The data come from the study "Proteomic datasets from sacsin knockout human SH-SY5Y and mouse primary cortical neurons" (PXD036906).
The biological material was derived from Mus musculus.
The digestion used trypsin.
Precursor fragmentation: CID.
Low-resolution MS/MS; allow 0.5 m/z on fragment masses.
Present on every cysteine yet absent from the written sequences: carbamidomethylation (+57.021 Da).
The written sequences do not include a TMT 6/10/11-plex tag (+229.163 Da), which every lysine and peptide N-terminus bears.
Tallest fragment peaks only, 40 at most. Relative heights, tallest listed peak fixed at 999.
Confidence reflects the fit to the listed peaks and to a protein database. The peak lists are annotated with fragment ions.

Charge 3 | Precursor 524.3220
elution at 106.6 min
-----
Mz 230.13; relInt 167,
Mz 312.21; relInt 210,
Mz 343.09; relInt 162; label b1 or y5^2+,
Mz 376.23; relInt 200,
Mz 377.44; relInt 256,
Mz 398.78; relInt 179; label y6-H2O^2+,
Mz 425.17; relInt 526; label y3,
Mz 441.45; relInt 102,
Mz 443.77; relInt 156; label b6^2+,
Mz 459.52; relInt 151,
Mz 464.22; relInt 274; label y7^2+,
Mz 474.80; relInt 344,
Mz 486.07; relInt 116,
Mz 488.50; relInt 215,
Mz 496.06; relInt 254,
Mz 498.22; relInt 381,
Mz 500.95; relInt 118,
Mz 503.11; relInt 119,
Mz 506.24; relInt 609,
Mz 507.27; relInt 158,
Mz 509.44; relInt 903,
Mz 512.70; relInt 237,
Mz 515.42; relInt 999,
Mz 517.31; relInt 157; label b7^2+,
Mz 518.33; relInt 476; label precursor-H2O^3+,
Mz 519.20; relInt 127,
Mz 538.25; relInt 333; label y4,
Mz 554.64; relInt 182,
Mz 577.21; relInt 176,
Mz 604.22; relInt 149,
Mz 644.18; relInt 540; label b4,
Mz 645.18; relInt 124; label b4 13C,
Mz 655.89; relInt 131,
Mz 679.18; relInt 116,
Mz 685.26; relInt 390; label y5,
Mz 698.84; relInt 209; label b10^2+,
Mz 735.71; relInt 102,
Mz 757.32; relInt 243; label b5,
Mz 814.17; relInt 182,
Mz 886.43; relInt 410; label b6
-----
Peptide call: LSTLIEFLLHR
Confidence in the match: secure, 99%
Calculated monoisotopic mass: 1569.9446 Da
Share of listed intensity explained: 38%
Backbone bonds with an ion: 6 of 10
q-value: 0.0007
Protein's organism: Mus musculus
Measured neutral mass: 1569.944 Da